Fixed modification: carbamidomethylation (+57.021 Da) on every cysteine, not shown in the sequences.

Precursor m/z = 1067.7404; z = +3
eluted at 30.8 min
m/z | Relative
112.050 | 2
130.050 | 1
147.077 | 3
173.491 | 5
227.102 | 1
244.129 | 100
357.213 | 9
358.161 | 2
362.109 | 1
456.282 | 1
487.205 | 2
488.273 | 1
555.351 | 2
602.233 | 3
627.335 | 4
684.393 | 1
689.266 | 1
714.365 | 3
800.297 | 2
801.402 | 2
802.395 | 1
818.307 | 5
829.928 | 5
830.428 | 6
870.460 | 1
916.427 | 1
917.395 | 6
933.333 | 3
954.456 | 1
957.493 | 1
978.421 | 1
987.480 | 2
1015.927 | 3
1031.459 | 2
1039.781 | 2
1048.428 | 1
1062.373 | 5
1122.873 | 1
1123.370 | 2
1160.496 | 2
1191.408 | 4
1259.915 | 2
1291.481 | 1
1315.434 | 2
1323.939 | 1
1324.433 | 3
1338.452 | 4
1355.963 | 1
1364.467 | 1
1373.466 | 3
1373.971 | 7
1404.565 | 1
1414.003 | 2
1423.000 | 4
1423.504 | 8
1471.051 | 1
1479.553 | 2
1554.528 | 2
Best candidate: EVEEDSEDEEM(+15.99)SEDEEDDSSGEEVVIPQ
Reliability: 99%
Monoisotopic mass: 3200.1994 Da | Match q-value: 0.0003 | Taxon: Homo sapiens | Observed mass: 3200.199 Da | Cleavage: one end was not made by the enzyme
Peak assignments:
- y1-NH3, 130.050
- y1, 147.077
- y2-NH3, 227.102
- y2, 244.129
- y3, 357.213
- b3, 358.161
- y4, 456.282
- b4, 487.205
- y5, 555.351
- b5, 602.233
- y6, 684.393
- b6, 689.266
- b7-H2O, 800.297
- b7, 818.307
- y8, 870.460
- b8, 933.333
- y9, 957.493
- b9, 1062.373
- b10, 1191.408
- b11, 1338.452
- b13, 1554.528

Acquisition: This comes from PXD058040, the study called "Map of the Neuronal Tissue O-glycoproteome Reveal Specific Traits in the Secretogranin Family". In terms of species, the sample is from Homo sapiens. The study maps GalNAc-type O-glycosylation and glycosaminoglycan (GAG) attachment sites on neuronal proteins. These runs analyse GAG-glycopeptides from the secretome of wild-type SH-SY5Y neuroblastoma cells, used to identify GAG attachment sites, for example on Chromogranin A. Proteolysis was carried out with trypsin. Instrument: Orbitrap Fusion (fragmentation by HCD).